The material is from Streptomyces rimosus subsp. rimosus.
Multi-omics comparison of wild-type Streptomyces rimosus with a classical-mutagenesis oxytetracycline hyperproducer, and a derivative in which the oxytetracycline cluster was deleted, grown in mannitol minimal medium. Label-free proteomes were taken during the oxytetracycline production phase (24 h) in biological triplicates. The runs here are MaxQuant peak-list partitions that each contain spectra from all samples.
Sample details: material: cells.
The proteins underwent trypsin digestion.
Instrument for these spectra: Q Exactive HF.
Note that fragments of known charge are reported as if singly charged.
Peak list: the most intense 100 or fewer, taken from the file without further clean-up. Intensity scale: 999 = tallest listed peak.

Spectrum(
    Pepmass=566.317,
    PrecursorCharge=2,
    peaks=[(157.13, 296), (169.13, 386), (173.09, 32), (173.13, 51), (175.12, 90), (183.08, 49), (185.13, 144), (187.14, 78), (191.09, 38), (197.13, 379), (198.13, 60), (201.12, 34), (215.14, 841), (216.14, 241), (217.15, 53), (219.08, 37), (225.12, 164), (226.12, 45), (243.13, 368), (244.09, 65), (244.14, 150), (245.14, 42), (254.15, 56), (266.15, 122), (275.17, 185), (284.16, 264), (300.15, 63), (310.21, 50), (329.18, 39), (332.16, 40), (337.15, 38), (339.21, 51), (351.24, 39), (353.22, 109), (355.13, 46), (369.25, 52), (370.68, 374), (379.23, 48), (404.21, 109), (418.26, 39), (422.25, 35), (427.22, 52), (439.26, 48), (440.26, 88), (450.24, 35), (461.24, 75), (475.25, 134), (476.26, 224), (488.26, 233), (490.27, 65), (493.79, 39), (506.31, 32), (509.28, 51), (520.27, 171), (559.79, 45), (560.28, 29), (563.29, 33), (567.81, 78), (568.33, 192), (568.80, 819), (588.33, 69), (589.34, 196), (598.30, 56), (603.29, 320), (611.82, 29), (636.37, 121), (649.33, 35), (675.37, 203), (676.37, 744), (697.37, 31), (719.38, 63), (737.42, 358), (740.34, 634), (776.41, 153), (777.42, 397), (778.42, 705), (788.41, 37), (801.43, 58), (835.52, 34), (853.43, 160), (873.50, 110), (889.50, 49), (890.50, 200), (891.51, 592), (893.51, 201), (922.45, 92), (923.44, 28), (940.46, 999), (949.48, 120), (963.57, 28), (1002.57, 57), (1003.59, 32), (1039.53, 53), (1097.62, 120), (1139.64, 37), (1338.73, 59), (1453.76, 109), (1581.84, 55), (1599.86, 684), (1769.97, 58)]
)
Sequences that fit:
* ELLTSIAEGAK (0.99)
Modifications: none; Formula: C49H86N12O18; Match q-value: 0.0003; Neutral mass: 1130.619 Da; Residues the ladder does not order: E1-L2, G9-K11
Ions assigned:
* 275.17 = y3
* 404.21 = y4
* 475.25 = y5
* 588.33 = y6
* 675.37 = y7
* 776.41 = y8
* 889.50 = y9
* 243.13 = b2
* 201.12 = y2-NH3
* 329.18 = y7-H2O++
* 225.12 = b2-H2O
* 439.26 = b4-H2O
* 215.14 = a2
* 216.14 = a2 13C
* 217.15 = a2 13C2
* 226.12 = b2-H2O 13C
* 244.14 = b2 13C